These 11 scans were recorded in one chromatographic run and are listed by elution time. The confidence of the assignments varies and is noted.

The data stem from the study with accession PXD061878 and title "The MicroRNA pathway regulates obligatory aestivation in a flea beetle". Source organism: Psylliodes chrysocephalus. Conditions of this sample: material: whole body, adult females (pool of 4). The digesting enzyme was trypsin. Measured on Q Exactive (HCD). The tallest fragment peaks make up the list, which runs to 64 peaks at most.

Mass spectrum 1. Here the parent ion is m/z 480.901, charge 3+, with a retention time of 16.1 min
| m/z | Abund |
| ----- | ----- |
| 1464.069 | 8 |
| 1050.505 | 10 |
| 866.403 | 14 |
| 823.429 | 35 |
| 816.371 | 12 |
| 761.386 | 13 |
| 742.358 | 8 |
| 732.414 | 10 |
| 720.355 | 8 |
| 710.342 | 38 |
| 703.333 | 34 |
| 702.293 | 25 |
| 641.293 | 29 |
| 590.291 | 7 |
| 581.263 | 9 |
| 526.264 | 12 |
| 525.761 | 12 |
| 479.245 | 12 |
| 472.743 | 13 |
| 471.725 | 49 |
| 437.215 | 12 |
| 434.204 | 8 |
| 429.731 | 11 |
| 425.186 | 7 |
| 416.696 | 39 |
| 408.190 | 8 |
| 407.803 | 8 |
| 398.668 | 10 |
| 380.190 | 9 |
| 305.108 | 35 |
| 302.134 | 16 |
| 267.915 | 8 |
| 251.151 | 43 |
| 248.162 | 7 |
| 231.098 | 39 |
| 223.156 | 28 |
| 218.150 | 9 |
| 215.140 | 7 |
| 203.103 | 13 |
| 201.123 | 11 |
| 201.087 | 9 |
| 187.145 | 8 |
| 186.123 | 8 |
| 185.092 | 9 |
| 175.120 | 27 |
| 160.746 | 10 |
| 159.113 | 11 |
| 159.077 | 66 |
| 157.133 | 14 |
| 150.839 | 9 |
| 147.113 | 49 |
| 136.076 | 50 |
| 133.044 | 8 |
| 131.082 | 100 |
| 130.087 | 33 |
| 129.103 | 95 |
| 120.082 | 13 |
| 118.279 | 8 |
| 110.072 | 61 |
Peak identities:
147.113  y1
248.162  y2
479.245  y5
703.333  y7
866.403  y8
1050.505  y10
525.761  y10^2
590.291  y11^2
159.077  b2
129.103  y1-H2O
130.087  y1-NH3
425.186  y8-NH3^2
471.725  b9-H2O^2
131.082  a2
201.087  internal EA
203.103  internal TE-CO
231.098  internal TE
302.134  internal ATE
110.072  H immonium
136.076  Y immonium
526.264  y10^2 M+1
Peptide: SATEALYSHSGSTK with an M+2 precursor
Chance of being right: 0.99
Mods: none | Chemical formula: C60H95N17O24 | Bond coverage: 8 of 13 | Species: Psylliodes chrysocephalus | Order taken from the database: S1-A2, A5-L6, S8-H9, S10-S12

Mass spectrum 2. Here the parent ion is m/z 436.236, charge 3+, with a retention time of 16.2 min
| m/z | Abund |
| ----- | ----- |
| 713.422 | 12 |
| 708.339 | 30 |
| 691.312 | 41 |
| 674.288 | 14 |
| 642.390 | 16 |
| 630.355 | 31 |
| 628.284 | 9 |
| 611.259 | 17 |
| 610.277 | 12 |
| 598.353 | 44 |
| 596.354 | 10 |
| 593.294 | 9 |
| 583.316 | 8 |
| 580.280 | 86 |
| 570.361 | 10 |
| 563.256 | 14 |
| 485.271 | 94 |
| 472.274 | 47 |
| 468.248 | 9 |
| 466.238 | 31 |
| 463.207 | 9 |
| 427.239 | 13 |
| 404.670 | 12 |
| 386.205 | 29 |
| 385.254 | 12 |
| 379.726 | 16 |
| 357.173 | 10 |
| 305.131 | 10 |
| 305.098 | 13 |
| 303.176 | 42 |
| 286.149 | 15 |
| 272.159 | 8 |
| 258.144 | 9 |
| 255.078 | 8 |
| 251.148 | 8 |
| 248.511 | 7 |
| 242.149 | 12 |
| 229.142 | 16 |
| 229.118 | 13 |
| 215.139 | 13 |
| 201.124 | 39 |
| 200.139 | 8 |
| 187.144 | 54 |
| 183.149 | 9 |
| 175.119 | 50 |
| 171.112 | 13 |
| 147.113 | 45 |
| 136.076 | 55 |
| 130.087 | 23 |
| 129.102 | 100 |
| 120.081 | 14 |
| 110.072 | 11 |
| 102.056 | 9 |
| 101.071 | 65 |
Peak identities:
175.119  y1
303.176  y2
466.238  y3
580.280  y4
708.339  y5
386.205  b3
485.271  b4
598.353  b5
286.149  y2-NH3
563.256  y4-NH3
691.312  y5-NH3
468.248  b4-NH3
570.361  a5
201.124  internal EV-CO
229.118  internal EV
242.149  internal LQ
357.173  internal QEV
101.071  Q immonium
136.076  Y immonium
Peptide: KQEVLQNYQR with an M+1 precursor
Chance of being right: 0.99
Mods: none | Chemical formula: C56H92N18O18 | Bond coverage: 7 of 9 | Species: Psylliodes chrysocephalus | Order taken from the database: K1-E3

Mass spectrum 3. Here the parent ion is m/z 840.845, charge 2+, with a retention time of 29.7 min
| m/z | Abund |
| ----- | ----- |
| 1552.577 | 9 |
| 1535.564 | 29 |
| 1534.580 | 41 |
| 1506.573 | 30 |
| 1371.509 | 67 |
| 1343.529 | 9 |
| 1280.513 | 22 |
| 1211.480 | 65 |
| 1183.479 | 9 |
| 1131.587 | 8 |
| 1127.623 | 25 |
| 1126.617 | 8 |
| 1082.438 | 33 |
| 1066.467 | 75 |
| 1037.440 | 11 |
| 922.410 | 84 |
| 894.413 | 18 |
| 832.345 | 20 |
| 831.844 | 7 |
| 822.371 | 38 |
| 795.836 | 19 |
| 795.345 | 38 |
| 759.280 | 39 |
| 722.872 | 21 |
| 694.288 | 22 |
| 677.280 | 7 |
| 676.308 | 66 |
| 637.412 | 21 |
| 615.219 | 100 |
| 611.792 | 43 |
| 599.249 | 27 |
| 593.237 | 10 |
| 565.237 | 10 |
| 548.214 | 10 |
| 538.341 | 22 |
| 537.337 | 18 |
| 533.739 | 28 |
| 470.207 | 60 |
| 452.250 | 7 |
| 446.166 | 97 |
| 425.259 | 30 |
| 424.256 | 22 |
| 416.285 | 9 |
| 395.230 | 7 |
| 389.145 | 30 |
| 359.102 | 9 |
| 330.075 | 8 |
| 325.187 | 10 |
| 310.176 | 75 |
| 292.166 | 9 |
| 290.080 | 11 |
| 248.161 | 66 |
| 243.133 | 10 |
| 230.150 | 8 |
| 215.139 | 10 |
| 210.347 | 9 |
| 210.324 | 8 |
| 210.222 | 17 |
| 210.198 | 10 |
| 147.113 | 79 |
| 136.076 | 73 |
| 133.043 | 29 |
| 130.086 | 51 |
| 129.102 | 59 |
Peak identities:
147.113  y1
310.176  y2
470.207  y3
599.249  y4
759.280  y5
1066.467  y8
533.739  y8^2
611.792  y9^2
676.308  y10^2
330.075  b3
615.219  b5
922.410  b8
1082.438  b9
1211.480  b10
1371.509  b11
1534.580  b12
129.102  y1-H2O
130.086  y1-NH3
292.166  y2-H2O
894.413  a8
1183.479  a10
1506.573  a12
831.844  p-H2O^2
290.080  internal C[Carbamidomethyl]E
133.043  C(cam) immonium
136.076  Y immonium
Peptide: C[Pyro-carbamidomethyl]GEERPPIC[Carbamidomethyl]EC[Carbamidomethyl]YK
Chance of being right: 0.70

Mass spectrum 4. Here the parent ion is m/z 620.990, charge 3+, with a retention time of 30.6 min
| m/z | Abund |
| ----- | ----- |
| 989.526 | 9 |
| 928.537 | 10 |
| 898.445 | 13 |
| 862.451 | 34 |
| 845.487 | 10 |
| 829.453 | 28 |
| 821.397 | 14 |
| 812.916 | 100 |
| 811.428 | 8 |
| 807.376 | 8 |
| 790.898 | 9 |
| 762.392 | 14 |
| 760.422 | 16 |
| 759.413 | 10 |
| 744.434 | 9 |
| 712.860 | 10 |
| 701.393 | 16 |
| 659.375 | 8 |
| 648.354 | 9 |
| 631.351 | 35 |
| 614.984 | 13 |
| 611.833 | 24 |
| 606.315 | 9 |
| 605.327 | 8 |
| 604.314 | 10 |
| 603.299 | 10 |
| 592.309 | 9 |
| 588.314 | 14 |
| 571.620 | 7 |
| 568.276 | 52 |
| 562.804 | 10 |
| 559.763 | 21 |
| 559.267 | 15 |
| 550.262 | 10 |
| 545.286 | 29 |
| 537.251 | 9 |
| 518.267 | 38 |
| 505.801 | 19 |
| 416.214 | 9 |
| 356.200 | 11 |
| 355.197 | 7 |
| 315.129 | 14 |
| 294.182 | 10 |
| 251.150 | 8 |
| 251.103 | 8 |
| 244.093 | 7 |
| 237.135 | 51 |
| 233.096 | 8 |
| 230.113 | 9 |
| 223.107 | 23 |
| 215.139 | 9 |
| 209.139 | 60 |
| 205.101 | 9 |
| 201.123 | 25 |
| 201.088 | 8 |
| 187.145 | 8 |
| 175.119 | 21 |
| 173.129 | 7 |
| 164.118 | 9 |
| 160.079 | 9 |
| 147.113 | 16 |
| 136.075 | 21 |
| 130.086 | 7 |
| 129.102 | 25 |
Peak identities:
175.119  y1
518.267  y5
631.351  y6
744.434  y7
845.487  y8
712.860  y14^2
762.392  y15^2
812.916  y16^2
862.451  y17^2
237.135  b2
559.267  b11^2
604.314  b6-H2O
550.262  b11-H2O^2
209.139  a2
614.984  p-H2O^3
173.129  internal VT-CO
187.145  internal TI-CO
201.123  internal VT
215.139  internal TI
230.113  internal TQ
Peptide: HVTVGQDGTVTIIGTQGR, carrying a sodium ion in place of a proton (+21.982 Da) at an undetermined site
Chance of being right: 0.90
Species: Psylliodes chrysocephalus

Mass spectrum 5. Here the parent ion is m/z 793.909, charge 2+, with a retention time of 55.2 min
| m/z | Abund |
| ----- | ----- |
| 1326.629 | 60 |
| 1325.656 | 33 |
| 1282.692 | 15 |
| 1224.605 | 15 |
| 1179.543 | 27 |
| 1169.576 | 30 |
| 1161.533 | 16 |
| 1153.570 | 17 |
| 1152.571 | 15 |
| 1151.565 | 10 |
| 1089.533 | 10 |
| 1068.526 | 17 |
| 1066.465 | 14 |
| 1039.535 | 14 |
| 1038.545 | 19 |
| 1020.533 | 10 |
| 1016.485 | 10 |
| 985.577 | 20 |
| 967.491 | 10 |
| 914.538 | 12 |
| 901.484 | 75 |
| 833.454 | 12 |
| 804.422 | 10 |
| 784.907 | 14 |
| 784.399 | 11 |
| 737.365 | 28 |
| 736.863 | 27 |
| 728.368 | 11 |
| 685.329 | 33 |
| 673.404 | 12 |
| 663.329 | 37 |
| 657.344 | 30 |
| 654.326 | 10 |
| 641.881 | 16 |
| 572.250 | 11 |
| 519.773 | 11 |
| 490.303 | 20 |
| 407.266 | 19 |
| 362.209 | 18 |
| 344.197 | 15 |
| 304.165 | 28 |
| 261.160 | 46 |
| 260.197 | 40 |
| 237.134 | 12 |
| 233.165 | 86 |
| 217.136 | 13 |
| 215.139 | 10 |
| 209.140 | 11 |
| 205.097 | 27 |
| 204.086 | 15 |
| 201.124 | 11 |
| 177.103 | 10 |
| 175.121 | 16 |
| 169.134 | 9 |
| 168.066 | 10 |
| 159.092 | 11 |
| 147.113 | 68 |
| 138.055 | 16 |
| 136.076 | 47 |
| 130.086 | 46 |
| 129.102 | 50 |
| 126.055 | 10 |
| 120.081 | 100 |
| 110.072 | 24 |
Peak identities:
147.113  y1
260.197  y2
407.266  y3
804.422  y6
901.484  y7
1038.545  y8
519.773  y8^2
1153.570  y9
1224.605  y10
1325.656  y11
663.329  y11^2
736.863  y12^2
261.160  b2
362.209  b3
685.329  b6
1016.485  b9
1179.543  b10
1326.629  b11
129.102  y1-H2O
130.086  y1-NH3
1020.533  y8-H2O
654.326  y11-H2O^2
344.197  b3-H2O
1161.533  b10-H2O
233.165  a2
784.399  p-H2O^2
110.072  H immonium
120.081  F immonium
136.076  Y immonium
737.365  y12^2 M+1
784.907  p-H2O^2 M+1
Peptide: IFTADHPFSYFIK with an M+1 precursor
Chance of being right: 0.99
Mods: none | Chemical formula: C79H108N16O19 | Bond coverage: 11 of 12 | Species: Psylliodes chrysocephalus | Order taken from the database: F8-S9

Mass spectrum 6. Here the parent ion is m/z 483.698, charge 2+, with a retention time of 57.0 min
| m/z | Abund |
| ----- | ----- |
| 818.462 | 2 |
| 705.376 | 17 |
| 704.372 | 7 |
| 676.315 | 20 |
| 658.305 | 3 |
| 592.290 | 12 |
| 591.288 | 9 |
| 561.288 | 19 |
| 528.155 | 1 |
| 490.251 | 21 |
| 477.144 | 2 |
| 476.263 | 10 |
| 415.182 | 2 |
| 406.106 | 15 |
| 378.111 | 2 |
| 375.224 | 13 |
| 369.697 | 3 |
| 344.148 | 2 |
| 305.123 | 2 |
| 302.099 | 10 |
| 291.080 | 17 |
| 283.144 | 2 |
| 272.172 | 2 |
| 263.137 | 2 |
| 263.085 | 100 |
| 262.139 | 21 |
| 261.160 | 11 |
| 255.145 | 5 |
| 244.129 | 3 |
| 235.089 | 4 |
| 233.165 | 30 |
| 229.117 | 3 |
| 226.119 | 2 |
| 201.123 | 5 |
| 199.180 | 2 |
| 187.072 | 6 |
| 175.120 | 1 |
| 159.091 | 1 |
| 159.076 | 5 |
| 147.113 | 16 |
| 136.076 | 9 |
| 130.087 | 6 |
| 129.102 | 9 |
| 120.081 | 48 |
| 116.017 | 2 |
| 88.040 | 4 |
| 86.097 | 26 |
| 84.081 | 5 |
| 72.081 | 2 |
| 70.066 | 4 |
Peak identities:
147.113  y1
262.139  y2
375.224  y3
490.251  y4
561.288  y5
676.315  y6
291.080  b2
406.106  b3
477.144  b4
129.102  y1-H2O
130.087  y1-NH3
244.129  y2-H2O
658.305  y6-H2O
116.017  a1
263.085  a2
378.111  a3
159.076  internal DA-CO
187.072  internal DA
201.123  internal DL-CO
229.117  internal DL
302.099  internal DAD
344.148  internal DLD
415.182  internal DADL
84.081  K-NH3 immonium
86.097  L/I immonium
88.040  D immonium
120.081  F immonium
Peptide: C[Pyro-carbamidomethyl]FDADLDK
Chance of being right: 0.75

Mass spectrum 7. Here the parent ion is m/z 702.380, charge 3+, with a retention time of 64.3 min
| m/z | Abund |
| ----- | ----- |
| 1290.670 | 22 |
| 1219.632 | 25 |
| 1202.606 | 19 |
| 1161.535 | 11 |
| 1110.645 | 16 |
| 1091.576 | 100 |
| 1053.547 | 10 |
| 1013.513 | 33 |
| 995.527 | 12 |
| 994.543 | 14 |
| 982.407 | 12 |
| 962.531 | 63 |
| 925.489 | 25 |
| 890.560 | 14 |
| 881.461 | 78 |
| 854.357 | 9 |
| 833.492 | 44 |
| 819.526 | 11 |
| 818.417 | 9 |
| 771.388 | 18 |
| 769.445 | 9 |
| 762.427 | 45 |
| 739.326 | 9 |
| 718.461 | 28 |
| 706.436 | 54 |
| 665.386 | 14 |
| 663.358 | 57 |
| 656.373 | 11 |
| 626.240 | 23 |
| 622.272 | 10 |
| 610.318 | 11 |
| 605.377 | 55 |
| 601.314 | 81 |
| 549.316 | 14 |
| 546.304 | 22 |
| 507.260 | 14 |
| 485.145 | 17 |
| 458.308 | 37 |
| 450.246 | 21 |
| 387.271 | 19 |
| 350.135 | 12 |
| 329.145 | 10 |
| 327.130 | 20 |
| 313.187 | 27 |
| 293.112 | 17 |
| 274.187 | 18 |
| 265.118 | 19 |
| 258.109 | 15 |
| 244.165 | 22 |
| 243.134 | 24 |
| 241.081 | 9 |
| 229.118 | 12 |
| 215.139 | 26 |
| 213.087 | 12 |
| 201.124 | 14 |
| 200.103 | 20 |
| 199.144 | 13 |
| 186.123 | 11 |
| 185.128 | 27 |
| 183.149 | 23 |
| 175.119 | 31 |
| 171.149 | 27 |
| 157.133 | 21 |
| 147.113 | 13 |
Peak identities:
147.113  y1
665.386  y5
881.461  y7
994.543  y8
546.304  y9^2
243.134  b2
769.445  b7
1013.513  b9
507.260  b9^2
215.139  a2
Peptide: LEGKLDIEDPISEYELIK with an M+1 precursor
Chance of being right: 0.90
Mods: none | Chemical formula: C95H154N20O33 | Bond coverage: 7 of 17 | Species: Psylliodes chrysocephalus | Order taken from the database: L1-E2, G3-I7, E8-D9, S12-E13, Y14-I17

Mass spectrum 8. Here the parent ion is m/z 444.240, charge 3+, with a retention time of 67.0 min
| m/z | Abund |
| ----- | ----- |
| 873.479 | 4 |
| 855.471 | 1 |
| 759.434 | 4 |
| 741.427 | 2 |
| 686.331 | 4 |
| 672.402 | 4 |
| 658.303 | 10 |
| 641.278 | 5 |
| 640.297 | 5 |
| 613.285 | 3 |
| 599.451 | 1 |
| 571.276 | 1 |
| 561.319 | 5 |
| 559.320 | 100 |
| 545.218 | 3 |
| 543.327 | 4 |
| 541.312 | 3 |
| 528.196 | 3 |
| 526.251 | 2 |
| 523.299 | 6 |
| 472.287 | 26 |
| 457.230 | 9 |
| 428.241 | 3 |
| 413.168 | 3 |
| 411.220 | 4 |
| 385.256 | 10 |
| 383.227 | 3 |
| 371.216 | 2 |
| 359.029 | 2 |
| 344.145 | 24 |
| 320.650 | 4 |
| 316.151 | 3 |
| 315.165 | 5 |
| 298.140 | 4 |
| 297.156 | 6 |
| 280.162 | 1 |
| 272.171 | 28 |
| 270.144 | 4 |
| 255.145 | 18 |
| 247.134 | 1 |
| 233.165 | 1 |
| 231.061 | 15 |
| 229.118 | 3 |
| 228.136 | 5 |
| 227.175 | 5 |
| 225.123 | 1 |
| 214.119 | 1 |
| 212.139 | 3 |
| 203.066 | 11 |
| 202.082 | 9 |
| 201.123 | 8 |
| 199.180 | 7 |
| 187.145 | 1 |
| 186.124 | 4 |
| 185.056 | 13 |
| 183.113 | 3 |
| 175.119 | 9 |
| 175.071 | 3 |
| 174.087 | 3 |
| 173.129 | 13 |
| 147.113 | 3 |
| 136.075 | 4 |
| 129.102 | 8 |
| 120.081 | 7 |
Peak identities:
175.119  y1
272.171  y2
385.256  y3
472.287  y4
559.320  y5
280.162  y5^2
672.402  y6
759.434  y7
873.479  y8
231.061  b2
344.145  b3
457.230  b4
571.276  b5
658.303  b6
255.145  y2-NH3
228.136  y4-NH3^2
541.312  y5-H2O
741.427  y7-H2O
371.216  y7-H2O^2
855.471  y8-H2O
428.241  y8-H2O^2
640.297  b6-H2O
641.278  b6-NH3
203.066  a2
316.151  a3
173.129  internal SL-CO
174.087  internal NS-CO
175.071  internal SS
183.113  internal SL-H2O
199.180  internal LL-CO
201.123  internal SL
202.082  internal NS
227.175  internal LL
229.118  internal DL
297.156  internal LNS-H2O
315.165  internal LNS
Peptide: DDLLNSLSSIPR with an M+1 precursor
Chance of being right: 0.99
Mods: none | Chemical formula: C56H96N16O21 | Bond coverage: 10 of 11 | Species: Psylliodes chrysocephalus | Order taken from the database: none

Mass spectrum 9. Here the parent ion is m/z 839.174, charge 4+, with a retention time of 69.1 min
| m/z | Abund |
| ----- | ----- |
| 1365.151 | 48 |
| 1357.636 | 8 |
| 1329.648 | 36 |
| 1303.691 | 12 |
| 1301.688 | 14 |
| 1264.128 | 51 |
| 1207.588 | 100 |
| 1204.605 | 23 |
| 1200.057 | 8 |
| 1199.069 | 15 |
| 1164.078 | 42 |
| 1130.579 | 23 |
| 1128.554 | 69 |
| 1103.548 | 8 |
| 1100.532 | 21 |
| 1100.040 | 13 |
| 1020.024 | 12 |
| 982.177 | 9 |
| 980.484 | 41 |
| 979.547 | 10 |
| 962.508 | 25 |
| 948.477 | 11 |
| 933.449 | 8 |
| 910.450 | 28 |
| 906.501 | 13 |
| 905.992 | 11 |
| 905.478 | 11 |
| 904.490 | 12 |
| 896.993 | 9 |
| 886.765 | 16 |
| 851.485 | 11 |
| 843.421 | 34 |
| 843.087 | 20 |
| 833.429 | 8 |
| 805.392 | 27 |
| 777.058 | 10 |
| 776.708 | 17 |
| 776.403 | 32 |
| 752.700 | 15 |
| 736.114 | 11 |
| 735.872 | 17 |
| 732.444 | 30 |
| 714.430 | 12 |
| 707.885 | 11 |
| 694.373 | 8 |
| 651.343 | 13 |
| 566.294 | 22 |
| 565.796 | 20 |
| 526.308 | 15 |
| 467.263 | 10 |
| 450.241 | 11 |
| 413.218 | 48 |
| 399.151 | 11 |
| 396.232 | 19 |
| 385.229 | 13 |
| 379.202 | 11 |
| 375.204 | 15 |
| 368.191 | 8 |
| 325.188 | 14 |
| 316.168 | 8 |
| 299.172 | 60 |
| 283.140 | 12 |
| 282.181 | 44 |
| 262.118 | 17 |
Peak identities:
714.430  y6
851.485  y7
979.547  y8
1301.688  y11
651.343  y11^2
707.885  y12^2
896.993  y15^2
962.508  y16^2
1020.024  y17^2
1100.040  y18^2
1128.554  y19^2
752.700  y19^3
1164.078  y20^2
1207.588  y21^2
805.392  y21^3
1264.128  y22^2
843.087  y22^3
1329.648  y23^2
886.765  y23^3
1365.151  y24^2
910.450  y24^3
980.484  y26^3
299.172  b3
413.218  b4
1199.069  y21-NH3^2
282.181  internal PIA
283.140  internal ANP
316.168  internal IAM
325.188  internal NPI
526.308  internal PIAML
843.421  y22^3 M+1
1100.532  y18^2 M+1
Peptide: NIANPIAMLSAGC[Carbamidomethyl]DMLQHLGHQQHANLIQR with an M+2 precursor
Chance of being right: 0.99
Mods: carbamidomethylation on C13 | Chemical formula: C141H231N47O42S3 | Bond coverage: 17 of 29 | Species: Psylliodes chrysocephalus | Order taken from the database: N1-A3, P5-I6, L16-H18, G20-Q22, A25-R30

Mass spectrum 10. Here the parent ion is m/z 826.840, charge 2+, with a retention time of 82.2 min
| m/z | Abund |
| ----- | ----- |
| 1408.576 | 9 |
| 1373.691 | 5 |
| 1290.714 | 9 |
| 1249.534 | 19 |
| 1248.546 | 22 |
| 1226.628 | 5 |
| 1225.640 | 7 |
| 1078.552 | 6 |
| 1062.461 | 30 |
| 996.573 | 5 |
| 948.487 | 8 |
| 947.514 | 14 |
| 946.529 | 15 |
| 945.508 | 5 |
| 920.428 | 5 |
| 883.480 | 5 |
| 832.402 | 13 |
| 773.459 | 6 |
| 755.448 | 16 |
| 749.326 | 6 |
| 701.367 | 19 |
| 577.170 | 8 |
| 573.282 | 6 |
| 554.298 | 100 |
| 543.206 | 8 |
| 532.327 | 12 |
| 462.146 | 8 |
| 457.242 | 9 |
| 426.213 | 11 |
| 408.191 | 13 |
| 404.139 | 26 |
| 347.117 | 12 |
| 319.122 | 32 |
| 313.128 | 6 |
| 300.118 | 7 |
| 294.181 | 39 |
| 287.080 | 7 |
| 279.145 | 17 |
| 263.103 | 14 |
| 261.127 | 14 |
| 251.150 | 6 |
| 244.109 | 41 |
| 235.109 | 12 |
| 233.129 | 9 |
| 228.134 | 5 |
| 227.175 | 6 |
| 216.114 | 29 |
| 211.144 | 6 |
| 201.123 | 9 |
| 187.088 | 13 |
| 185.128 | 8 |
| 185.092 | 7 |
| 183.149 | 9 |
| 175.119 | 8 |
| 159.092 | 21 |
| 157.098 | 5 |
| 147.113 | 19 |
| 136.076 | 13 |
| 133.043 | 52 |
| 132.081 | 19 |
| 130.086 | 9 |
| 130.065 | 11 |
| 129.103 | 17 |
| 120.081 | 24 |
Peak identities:
147.113  y1
294.181  y2
457.242  y3
554.298  y4
701.367  y5
832.402  y6
1062.461  y8
1248.546  y9
1408.576  y10
244.109  b2
404.139  b3
129.103  y1-H2O
130.086  y1-NH3
408.191  y6-NH3^2
216.114  a2
319.122  internal WC[Carbamidomethyl]-CO
347.117  internal WC[Carbamidomethyl]
462.146  internal C[Carbamidomethyl]WD
577.170  internal C[Carbamidomethyl]WDD
120.081  F immonium
133.043  C(cam) immonium
136.076  Y immonium
159.092  W immonium
Peptide: GWC[Carbamidomethyl]WDDMFPYFK with an M+1 precursor
Chance of being right: 0.99
Mods: carbamidomethylation on C3 | Chemical formula: C80H98N16O19S2 | Bond coverage: 9 of 11 | Species: Psylliodes chrysocephalus | Order taken from the database: G1-W2

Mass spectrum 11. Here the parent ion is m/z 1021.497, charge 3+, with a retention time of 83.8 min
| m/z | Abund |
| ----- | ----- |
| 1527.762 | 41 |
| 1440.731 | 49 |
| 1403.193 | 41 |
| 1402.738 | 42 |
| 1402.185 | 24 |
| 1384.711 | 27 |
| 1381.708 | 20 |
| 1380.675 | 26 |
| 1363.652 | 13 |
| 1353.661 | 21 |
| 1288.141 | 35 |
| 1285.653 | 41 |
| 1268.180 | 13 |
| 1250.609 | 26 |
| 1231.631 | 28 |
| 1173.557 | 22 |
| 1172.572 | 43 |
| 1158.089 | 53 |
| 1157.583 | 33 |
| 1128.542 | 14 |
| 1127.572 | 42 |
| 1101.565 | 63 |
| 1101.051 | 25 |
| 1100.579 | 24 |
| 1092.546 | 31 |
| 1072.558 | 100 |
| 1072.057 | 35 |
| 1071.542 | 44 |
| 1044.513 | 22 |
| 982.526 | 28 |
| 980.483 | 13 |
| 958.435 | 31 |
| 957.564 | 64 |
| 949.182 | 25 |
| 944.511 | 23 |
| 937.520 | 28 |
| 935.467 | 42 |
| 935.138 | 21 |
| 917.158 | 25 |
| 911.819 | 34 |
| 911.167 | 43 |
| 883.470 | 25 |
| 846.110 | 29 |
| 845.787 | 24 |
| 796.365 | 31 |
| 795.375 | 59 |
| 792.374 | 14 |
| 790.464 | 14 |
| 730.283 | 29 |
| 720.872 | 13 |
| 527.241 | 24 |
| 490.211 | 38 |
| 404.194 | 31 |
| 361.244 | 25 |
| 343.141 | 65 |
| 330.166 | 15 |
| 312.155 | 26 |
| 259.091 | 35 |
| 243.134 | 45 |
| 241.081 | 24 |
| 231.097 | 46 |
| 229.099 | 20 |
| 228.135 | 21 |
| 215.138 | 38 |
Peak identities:
361.244  y3
790.464  y7
1440.731  y12
720.872  y12^2
1527.762  y13
1044.513  y17^2
1101.051  y18^2
1157.583  y19^2
1288.141  y21^2
1353.661  y22^2
1402.185  y23^2
259.091  b2
241.081  b2-H2O
730.283  b6-H2O
231.097  a2
343.141  internal PMN
490.211  internal PMNF
1158.089  y19^2 M+1
Peptide: EEPMNFILEFHFSPNEYFTNTILTK with an M+1 precursor
Chance of being right: 0.99
Mods: none | Chemical formula: C143H205N31O42S | Bond coverage: 10 of 24 | Species: Psylliodes chrysocephalus | Order taken from the database: N5-F6, E9-F12, P14-F18, T19-I22, L23-K25